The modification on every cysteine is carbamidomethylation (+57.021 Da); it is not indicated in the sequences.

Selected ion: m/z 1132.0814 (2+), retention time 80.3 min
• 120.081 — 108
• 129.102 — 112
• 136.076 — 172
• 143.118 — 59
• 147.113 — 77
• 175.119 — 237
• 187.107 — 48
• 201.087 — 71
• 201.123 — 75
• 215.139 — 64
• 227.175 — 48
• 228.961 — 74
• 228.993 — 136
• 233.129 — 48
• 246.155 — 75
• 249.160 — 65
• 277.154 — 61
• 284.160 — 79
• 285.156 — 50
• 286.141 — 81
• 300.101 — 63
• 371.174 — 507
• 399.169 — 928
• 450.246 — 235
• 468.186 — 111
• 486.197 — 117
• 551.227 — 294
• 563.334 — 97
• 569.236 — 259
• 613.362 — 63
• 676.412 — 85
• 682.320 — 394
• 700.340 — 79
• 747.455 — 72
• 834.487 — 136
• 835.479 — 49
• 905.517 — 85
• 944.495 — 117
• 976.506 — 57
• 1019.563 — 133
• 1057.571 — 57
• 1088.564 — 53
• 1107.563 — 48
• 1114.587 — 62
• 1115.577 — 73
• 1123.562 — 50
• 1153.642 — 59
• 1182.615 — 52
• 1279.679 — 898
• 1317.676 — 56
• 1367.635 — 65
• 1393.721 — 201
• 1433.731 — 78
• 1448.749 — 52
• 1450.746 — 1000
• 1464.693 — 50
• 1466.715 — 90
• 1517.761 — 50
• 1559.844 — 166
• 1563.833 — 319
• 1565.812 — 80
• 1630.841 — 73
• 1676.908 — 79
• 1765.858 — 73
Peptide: [-17.0265]-QGMVSTLIGNPYNASALLGFAR
Chance of being right: 99%
Calculated monoisotopic mass: 2262.1467 Da; Precursor mass error: +0.7 ppm; Bonds covered: 18 of 21; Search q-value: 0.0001; Precursor neutral mass: 2262.148 Da; Order taken from the database: Q1-M3, G19-F20
Marked peaks:
* 175.119 = y1
* 246.155 = y2
* 450.246 = y4
* 563.334 = y5
* 676.412 = y6
* 747.455 = y7
* 834.487 = y8
* 905.517 = y9
* 1019.563 = y10
* 1182.615 = y11
* 1279.679 = y12
* 1393.721 = y13
* 1450.746 = y14
* 1563.833 = y15
* 1676.908 = y16
* 300.101 = b3
* 399.169 = b4
* 486.197 = b5
* 700.340 = b7
* 1433.731 = y14-NH3
* 468.186 = b5-H2O
* 569.236 = b6-H2O
* 682.320 = b7-H2O
* 371.174 = a4
* 1123.562 = p-NH3++
* 187.107 = int VS
* 215.139 = int TL
* 227.175 = int LI
* 285.156 = int IGN
* 120.081 = Imm-F
* 136.076 = Imm-Y

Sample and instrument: The sample: organism: Metallosphaera javensis; material: whole cells; treatment: none (host monoculture). Enzymatic digestion was performed using trypsin. Data were collected with HCD fragmentation on Orbitrap Exploris 480.